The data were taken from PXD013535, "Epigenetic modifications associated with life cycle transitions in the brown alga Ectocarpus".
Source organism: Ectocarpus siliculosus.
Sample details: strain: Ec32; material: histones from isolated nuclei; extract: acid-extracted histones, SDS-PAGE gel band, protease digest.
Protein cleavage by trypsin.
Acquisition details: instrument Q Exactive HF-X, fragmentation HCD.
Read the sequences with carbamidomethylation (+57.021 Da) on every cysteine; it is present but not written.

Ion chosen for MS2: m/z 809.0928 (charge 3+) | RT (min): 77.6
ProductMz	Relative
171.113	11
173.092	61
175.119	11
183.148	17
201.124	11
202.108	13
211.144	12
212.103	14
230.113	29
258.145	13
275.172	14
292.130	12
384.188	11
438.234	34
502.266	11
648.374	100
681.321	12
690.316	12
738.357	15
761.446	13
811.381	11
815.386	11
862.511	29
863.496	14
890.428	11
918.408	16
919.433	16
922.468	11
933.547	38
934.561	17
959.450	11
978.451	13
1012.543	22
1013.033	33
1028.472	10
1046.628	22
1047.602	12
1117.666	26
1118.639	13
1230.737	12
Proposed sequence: TATQYQM[Oxidation]FHALALATLPIYQK
Match probability: 0.99
Calculated monoisotopic mass: 2424.2512 Da
Mass error: +2.2 ppm
Share of listed intensity explained: 68%
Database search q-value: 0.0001
Source protein: Uncharacterized protein (Esi_0186_0003, D8LH09)
Protein positions: 38-58
Protein's organism: Ectocarpus siliculosus
Order not shown by the fragments: T1-A2, T3-Q4, Y5-A10, P17-I18, Q20-K21
Annotation:
  173.092 b2
  183.148 int. LP-CO
  211.144 int. LP
  212.103 int. TQ-H2O
  230.113 int. TQ
  258.145 y2-NH3
  275.172 y2
  292.130 int. QY
  384.188 b4-H2O
  438.234 y3
  502.266 int. PIYQ
  648.374 y5
  681.321 b12-H2O++
  690.316 b12++
  738.357 b13-NH3++
  761.446 y6
  862.511 y7
  933.547 y8
  1012.543 y17++
  1046.628 y9
  1117.666 y10
  1230.737 y11